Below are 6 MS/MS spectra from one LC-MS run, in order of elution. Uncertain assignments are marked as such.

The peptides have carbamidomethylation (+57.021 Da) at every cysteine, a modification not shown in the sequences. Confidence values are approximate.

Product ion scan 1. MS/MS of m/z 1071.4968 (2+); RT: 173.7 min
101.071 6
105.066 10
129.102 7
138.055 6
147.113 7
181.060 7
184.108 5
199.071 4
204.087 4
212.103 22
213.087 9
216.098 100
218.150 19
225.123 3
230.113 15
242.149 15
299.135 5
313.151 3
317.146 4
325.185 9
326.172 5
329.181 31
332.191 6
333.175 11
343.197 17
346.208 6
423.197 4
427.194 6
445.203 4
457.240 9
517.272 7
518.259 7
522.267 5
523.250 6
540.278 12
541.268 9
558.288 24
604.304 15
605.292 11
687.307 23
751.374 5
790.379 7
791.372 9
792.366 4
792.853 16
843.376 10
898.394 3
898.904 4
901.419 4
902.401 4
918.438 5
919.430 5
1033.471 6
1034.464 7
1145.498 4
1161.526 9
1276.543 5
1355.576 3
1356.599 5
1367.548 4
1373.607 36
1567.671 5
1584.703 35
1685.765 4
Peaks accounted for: {"147.113": "y1 +K", "218.150": "y2 +A", "332.191": "y3 +N", "517.272": "y5 +GQ", "604.304": "y6 +S", "790.379": "y7 +W", "918.438": "y8 +Q", "1033.471": "y9 +D", "1161.526": "y10 +Q", "1276.543": "y11 +N[Deamidated]", "1373.607": "y12 +P", "687.307": "y12^2", "1584.703": "y14 +PN", "792.853": "y14^2", "843.376": "y15^2 +T", "216.098": "b2 +SQ", "329.181": "b3 +I", "457.240": "b4 +Q", "558.288": "b5 +T", "129.102": "y1-18", "901.419": "y8-17", "1567.671": "y14-17", "898.394": "y16-18^2", "199.071": "b2-17", "540.278": "b5-18", "751.374": "b7-18", "184.108": "internal PN-28", "212.103": "internal PN", "213.087": "internal PN[Deamidated]", "230.113": "internal QT", "242.149": "internal QI", "313.151": "internal TPN", "325.185": "internal IQT-18", "343.197": "internal IQT", "101.071": "imm. Q", "898.904": "y16-18^2 M+1"}
Possible identities:
1) SQIQTPNPN[Deamidated]QDQWSGQNAK (confidence 85%)
2) SQIQTPNPNQ[Deamidated]DQWSGQNAK (confidence 5%)
Share of listed intensity explained: 76%

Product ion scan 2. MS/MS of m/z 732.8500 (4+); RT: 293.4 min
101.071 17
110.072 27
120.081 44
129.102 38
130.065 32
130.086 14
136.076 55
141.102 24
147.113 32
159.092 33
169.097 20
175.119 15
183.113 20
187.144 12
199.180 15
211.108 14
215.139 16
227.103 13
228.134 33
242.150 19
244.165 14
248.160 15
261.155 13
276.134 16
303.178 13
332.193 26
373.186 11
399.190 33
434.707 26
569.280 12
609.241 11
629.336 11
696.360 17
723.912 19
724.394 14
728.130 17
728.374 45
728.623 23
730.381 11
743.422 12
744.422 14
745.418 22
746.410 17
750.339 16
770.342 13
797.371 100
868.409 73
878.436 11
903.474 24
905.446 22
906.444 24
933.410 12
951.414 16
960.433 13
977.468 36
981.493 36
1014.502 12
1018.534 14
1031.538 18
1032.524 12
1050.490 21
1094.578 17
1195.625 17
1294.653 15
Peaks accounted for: {"175.119": "y1 +R", "303.178": "y2 +Q", "569.280": "y4 +HE", "797.371": "y6 +PM", "399.190": "y6^2", "868.409": "y7 +A", "434.707": "y7^2", "981.493": "y8 +I", "1094.578": "y9 +L", "1195.625": "y10 +T", "228.134": "b2 +LN", "977.468": "b8", "211.108": "b2-17", "960.433": "b8-17", "101.071": "imm. Q", "110.072": "imm. H", "136.076": "imm. Y", "159.092": "imm. W"}
Possible identities:
1) LNTAERYEPETN[Deamidated]QWTLIAPMHEQR (confidence 50%)
2) LNTAERYEPETNQ[Deamidated]WTLIAPMHEQR (confidence 25%)
3) LNTAERYEPETNQWTLIAPMHEQR as its M+1 isotope (confidence 15%)

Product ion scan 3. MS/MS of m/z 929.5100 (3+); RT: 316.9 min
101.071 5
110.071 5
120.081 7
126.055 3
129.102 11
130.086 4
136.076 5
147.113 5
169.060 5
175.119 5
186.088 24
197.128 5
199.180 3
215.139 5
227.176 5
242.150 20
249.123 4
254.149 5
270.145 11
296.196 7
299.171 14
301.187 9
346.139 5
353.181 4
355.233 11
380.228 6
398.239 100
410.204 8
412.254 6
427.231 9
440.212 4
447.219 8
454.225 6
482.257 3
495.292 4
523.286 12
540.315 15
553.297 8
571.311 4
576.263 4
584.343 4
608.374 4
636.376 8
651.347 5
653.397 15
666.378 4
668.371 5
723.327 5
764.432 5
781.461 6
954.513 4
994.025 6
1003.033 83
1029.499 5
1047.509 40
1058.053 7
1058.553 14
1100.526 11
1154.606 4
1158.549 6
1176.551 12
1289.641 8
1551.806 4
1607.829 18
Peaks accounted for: {"147.113": "y1 +K", "301.187": "y3 +PG", "398.239": "y4 +P", "584.343": "y6 +SV", "954.513": "y19^2", "1003.033": "y20^2 +P", "186.088": "b2 +GQ", "299.171": "b3 +I", "427.231": "b4 +Q", "540.315": "b5 +L", "653.397": "b6 +L", "781.461": "b7 +Q", "129.102": "y1-18", "130.086": "y1-17", "380.228": "y4-18", "994.025": "y20-18^2", "1058.053": "y21-18^2", "1058.553": "y21-17^2", "169.060": "b2-17", "410.204": "b4-17", "523.286": "b5-17", "636.376": "b6-17", "764.432": "b7-17", "197.128": "internal VP", "199.180": "internal LL-28", "227.176": "internal LL", "242.150": "internal QI", "270.145": "internal PAT", "355.233": "internal IQL", "412.254": "internal LLQG", "101.071": "imm. Q"}
Possible identities:
1) GQIQLLQPPATSPLLQGSKEDSVPPGK as its M+1 isotope (confidence 90%)
Share of listed intensity explained: 66%

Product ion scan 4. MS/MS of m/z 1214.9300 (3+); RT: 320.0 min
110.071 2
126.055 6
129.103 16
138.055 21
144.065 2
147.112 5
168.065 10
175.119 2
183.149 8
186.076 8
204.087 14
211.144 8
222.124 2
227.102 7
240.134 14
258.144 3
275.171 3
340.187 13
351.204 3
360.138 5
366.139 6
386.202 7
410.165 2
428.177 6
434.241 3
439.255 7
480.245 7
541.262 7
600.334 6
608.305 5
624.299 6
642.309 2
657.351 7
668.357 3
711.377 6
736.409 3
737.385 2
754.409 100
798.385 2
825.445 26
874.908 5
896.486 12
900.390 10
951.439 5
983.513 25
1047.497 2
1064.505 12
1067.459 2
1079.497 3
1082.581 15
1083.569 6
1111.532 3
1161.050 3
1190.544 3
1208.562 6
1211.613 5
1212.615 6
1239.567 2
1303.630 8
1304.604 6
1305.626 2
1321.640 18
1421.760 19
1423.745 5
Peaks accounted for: {"147.112": "y1 +K", "275.171": "y2 +Q", "600.334": "y5 +PVE", "657.351": "y6 +G", "754.409": "y7 +P", "825.445": "y8 +A", "896.486": "y9 +A", "983.513": "y10 +S", "1082.581": "y11 +V", "1211.613": "y12 +E", "1421.760": "y14 +PL", "711.377": "y14^2", "258.144": "b2 +EK", "1208.562": "b10", "1321.640": "b11 +L", "129.103": "y1-18", "386.202": "y3-18", "737.385": "y7-17", "240.134": "b2-18", "1190.544": "b10-18", "1303.630": "b11-18", "1304.604": "b11-17", "183.149": "internal LP-28", "211.144": "internal LP", "227.102": "internal PE", "340.187": "internal ELP", "351.204": "internal PGPV", "360.138": "internal TEE", "439.255": "internal PLEV", "480.245": "internal PGPVE", "608.305": "internal PGPVEQ", "1212.615": "y12 M+1"}
Possible identities:
1) EKPGTFYQQELPESN[Deamidated]LTEEPLEVSAAPGPVEQK (confidence 55%)
2) EKPGTFYQQELPESNLTEEPLEVSAAPGPVEQK as its M+1 isotope (confidence 45%)

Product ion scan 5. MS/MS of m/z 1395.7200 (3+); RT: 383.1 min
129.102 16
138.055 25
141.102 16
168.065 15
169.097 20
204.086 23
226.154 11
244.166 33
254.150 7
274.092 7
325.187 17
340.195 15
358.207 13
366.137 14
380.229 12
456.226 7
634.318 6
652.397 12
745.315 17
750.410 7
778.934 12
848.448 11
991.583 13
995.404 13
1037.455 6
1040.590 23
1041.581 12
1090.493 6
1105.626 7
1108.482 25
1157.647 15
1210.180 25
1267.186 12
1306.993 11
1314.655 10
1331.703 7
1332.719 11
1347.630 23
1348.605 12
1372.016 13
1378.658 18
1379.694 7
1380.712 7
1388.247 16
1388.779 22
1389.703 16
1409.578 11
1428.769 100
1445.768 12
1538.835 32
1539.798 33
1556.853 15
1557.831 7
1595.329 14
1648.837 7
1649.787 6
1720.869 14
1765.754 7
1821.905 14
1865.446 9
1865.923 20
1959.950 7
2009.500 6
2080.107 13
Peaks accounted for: {"244.166": "y2 +PK", "358.207": "y3 +N", "634.318": "y5 +EF", "848.448": "y7 +TL", "1157.647": "y10 +PLV", "1331.703": "y12 +SS", "1428.769": "y13 +P", "1556.853": "y14 +K", "778.934": "y14^2", "1040.590": "y19^2", "1210.180": "y22^2 +PNK", "1267.186": "y23^2 +N", "1388.247": "y25^2 +LE", "1445.768": "y26^2 +D", "1538.835": "y27^2 +W", "169.097": "b2 +AP", "325.187": "b4 +VG", "456.226": "b5 +M", "745.315": "b8 +SSD", "995.404": "b10 +SY", "1108.482": "b11 +I", "1409.578": "b13 +WD", "1765.754": "b16 +LEN", "1314.655": "b24^2", "1378.658": "b25^2 +K", "129.102": "y1-18", "226.154": "y2-18", "340.195": "y3-18", "1090.493": "b11-18", "141.102": "a2", "1389.703": "precursor-17^3", "254.150": "internal PVG", "652.397": "internal PELALK"}
Possible identities:
1) APVGMSSDSYIWDLENPNKPELALKPSSPLVTLEFNPK as its M+1 isotope (confidence 90%)
Share of listed intensity explained: 59%

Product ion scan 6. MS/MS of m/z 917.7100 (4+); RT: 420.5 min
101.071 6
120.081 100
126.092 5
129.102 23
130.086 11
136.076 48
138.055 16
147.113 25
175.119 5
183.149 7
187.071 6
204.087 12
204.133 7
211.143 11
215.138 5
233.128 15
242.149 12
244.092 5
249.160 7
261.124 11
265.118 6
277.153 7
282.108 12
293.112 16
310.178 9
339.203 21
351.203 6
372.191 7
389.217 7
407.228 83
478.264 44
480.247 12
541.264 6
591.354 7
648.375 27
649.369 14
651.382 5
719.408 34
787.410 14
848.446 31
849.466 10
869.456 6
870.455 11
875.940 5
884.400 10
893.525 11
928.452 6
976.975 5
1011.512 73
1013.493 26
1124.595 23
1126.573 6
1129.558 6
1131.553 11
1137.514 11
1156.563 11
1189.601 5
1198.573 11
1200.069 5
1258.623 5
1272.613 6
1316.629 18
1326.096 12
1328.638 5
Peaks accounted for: {"147.113": "y1 +K", "310.178": "y2 +Y", "407.228": "y3 +P", "478.264": "y4 +A", "591.354": "y5 +L", "648.375": "y6 +G", "719.408": "y7 +A", "848.446": "y8 +E", "1011.512": "y9 +Y", "1124.595": "y10 +I", "541.264": "b5", "1126.573": "b10", "976.975": "b18^2", "1198.573": "b23^2", "1328.638": "b25^2 +FI", "129.102": "y1-18", "130.086": "y1-17", "389.217": "y3-18", "282.108": "b3-18", "183.149": "internal PI-28", "187.071": "internal AD", "211.143": "internal PI", "215.138": "internal TL", "233.128": "internal PY-28", "242.149": "internal IQ", "244.092": "internal EN", "249.160": "internal IY-28", "261.124": "internal PY", "265.118": "internal YE-28", "277.153": "internal IY", "293.112": "internal YE", "339.203": "internal PIQ", "101.071": "imm. Q", "120.081": "imm. F", "136.076": "imm. Y"}
Possible identities:
1) DSPIQCIQAIAENRADAVTLDGGFIYEAGLAPYK as its M+1 isotope (confidence 90%)
Share of listed intensity explained: 72%

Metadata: The origin of the sample is Homo sapiens. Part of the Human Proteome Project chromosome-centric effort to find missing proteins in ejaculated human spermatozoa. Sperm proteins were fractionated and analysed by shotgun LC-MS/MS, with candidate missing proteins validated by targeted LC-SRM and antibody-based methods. Digestion enzyme: trypsin. Fragmentation was carried out by HCD.